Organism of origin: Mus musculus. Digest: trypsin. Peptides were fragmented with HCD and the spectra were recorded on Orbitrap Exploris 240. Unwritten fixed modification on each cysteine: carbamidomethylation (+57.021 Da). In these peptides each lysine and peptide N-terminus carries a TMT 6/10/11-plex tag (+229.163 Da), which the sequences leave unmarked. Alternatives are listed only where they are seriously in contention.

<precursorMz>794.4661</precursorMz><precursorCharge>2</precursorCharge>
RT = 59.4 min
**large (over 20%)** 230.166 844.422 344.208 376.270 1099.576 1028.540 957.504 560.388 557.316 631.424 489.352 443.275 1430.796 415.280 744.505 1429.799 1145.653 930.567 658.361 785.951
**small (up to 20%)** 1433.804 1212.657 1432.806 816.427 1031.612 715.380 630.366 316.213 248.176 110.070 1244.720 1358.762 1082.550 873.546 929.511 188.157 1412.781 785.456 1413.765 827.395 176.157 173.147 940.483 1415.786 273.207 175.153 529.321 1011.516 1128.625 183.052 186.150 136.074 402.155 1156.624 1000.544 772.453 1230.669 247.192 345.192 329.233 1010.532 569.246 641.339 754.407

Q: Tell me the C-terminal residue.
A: K, lysine.

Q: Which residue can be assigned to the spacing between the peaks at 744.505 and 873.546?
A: A residue mass of 129.043, that of glutamate (E), matches the observed gap of 129.041.

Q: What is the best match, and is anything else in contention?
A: NVNTGELAAIK
Probability correct: 99%

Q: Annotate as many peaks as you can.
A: intact tag = 230.166, a1 = 316.213, b1 = 344.208, y1 = 376.270, int. NTGE = 402.155, a2 = 415.280, b2 = 443.275, y2 = 489.352, a3 = 529.321, b3 = 557.316, y3 = 560.388, a4 = 630.366, y4 = 631.424, b4-NH3 = 641.339, b4 = 658.361, b5 = 715.380, y5 = 744.505, precursor-H2O^2+ = 785.456, precursor-NH3^2+ = 785.951, a6 = 816.427, b6-NH3 = 827.395, b6 = 844.422, y6 = 873.546, a7 = 929.511, y7 = 930.567, b7-NH3 = 940.483, b7 = 957.504, a8 = 1000.544, b8-H2O = 1010.532, b8-NH3 = 1011.516, b8 = 1028.540, y8 = 1031.612, b9-NH3 = 1082.550, b9 = 1099.576, y9-NH3 = 1128.625, y9 = 1145.653, b10 = 1212.657, y10 = 1244.720

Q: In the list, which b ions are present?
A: b1, b2, b3, b4, b5, b6, b7, b8, b9 and b10.

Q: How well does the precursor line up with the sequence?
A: theoretical_mz=794.4772; error=-13.9 ppm.

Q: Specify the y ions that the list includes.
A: y1, y2, y3, y4, y5, y6, y7, y8, y9 and y10.

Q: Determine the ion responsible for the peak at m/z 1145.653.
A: Identity of m/z 1145.653: y9 - the last 9 residues (NTGELAAIK), charge 1+.